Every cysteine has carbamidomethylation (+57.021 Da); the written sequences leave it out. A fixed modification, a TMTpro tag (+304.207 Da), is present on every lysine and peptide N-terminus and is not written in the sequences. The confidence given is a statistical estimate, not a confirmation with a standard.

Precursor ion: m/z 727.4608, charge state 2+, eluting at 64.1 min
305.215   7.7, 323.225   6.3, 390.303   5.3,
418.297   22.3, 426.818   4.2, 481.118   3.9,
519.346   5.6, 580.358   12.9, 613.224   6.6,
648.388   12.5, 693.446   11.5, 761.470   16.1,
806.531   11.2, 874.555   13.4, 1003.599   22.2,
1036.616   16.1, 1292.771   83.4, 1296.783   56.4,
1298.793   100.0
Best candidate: LTELLEK
Est. probability: 0.99
Mass error: +1.5 ppm | Explained intensity: 38% | Source protein: DnaJ homolog subfamily C member 13 (DNAJC13, O75165) | Protein's organism: Homo sapiens | Neutral mass: 1452.907 Da
Fragment assignments: 580.358: y2 | 693.446: y3 | 806.531: y4 | 1036.616: y6 | 418.297: b1 | 519.346: b2 | 648.388: b3 | 761.470: b4 | 874.555: b5 | 1003.599: b6 | 390.303: a1 | 305.215: whole tag

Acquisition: This sample is of Homo sapiens origin. Sample details: run type: fraction series; extract: whole proteome (no phospho-enrichment); tmt channels: vehicle (DMSO) or ALK inhibitor (AL1), monoculture or coculture with fibroblasts, 4 replicates each; fraction: 19. The proteins had been digested by trypsin. MS instrument: Q Exactive.